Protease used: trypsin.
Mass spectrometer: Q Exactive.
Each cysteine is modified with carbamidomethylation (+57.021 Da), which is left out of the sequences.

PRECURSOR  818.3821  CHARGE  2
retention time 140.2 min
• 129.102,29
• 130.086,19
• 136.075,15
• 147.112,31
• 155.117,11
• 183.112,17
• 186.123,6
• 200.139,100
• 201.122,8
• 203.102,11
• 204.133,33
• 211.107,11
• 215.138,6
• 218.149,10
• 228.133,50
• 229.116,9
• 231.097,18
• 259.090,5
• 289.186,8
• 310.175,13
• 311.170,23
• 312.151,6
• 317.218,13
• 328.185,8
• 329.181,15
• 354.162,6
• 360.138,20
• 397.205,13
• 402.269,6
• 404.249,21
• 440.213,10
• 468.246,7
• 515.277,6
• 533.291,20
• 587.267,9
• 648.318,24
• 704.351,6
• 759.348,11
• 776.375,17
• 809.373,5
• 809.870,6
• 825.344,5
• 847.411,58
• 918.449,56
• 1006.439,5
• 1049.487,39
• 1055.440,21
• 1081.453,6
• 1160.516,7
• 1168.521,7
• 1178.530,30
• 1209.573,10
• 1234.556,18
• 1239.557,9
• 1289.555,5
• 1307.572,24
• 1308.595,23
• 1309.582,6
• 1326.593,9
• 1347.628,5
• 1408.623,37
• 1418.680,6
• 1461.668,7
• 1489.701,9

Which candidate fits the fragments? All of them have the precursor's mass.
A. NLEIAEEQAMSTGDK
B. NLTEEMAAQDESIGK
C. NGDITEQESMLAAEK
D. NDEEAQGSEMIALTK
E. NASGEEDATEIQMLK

Selected: B, NLTEEMAAQDESIGK. Ion types: b and y; matched: 3 for A, 16 for B, 2 for C, 1 for D and 1 for E.

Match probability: 0.99
Fragment assignments: 129.102 y1-H2O | 130.086 y1-NH3 | 147.112 y1 | 183.112 internal-SI-H2O | 186.123 y2-H2O | 200.139 a2 | 201.122 internal-SI | 203.102 internal-TE-CO | 204.133 y2 | 211.107 b2-NH3 | 215.138 internal-LT | 228.133 b2 | 231.097 internal-TE | 259.090 internal-EE | 311.170 b3-H2O | 312.151 b3-NH3 | 317.218 y3 | 329.181 b3 | 360.138 internal-TEE | 404.249 y4 | 440.213 b4-H2O | 515.277 y5-H2O | 533.291 y5 | 587.267 b5 | 648.318 y6 | 759.348 y7-NH3 | 776.375 y7 | 809.373 precursor-H2O++ | 809.870 precursor-NH3++ | 847.411 y8 | 918.449 y9 | 1049.487 y10 | 1160.516 y11-H2O | 1178.530 y11 | 1289.555 y12-H2O | 1307.572 y12 | 1408.623 y13